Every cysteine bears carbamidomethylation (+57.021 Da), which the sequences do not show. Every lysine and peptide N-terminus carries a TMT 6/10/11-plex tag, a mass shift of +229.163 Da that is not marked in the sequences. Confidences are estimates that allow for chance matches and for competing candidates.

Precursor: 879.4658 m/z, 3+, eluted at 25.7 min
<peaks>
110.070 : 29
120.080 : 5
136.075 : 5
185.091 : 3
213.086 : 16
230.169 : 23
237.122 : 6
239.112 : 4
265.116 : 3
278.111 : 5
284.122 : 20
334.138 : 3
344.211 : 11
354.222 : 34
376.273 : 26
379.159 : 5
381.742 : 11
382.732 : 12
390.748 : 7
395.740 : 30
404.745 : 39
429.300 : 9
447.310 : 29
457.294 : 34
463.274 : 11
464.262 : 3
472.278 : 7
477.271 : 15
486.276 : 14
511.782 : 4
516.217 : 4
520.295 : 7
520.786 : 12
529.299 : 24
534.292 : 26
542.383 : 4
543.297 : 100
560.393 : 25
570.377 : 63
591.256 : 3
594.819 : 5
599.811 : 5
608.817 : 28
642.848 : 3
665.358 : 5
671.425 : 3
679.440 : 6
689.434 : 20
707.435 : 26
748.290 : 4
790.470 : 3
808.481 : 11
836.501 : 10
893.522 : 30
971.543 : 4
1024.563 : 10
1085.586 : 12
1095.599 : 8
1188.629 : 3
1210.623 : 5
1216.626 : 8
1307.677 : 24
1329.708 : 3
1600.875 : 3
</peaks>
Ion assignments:
| m/z | ion |
|---|---|
| 376.273 | y1 |
| 447.310 | y2 |
| 560.393 | y3 |
| 689.434 | y4 |
| 836.501 | y5 |
| 893.522 | y6 |
| 1024.563 | y7 |
| 1095.599 | y8 |
| 1210.623 | y9 |
| 1307.677 | y10 |
| 344.211 | b1 |
| 457.294 | b2 |
| 570.377 | b3 |
| 707.435 | b4 |
| 354.222 | b4^2+ |
| 808.481 | b5 |
| 404.745 | b5^2+ |
| 971.543 | b6 |
| 486.276 | b6^2+ |
| 1085.586 | b7 |
| 543.297 | b7^2+ |
| 1216.626 | b8 |
| 608.817 | b8^2+ |
| 1329.708 | b9 |
| 665.358 | b9^2+ |
| 671.425 | y4-H2O |
| 790.470 | b5-H2O |
| 395.740 | b5-H2O^2+ |
| 477.271 | b6-H2O^2+ |
| 534.292 | b7-H2O^2+ |
| 599.811 | b8-H2O^2+ |
| 429.300 | a2 |
| 542.383 | a3 |
| 679.440 | a4 |
| 1188.629 | a8 |
| 185.091 | internal PD-CO |
| 213.086 | internal PD |
| 237.122 | internal TY-CO |
| 239.112 | internal HT |
| 265.116 | internal TY |
| 278.111 | internal YN |
| 284.122 | internal PDA |
| 334.138 | internal GFE |
| 379.159 | internal TYN |
| 516.217 | internal HTYN |
| 110.070 | H immonium |
| 120.080 | F immonium |
| 136.075 | Y immonium |
| 230.169 | cleaved tag |
Matches:
1) NIIHTYNMLPDAMGFELAK 99%
Mods: only the fixed ones
Calculated mass: 2635.3908 Da
Precursor error: -5.8 ppm
Bonds covered: 18 of 18
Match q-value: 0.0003
Stretches of unproven order: none

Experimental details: Digestion of the proteins employed trypsin. These are HCD spectra.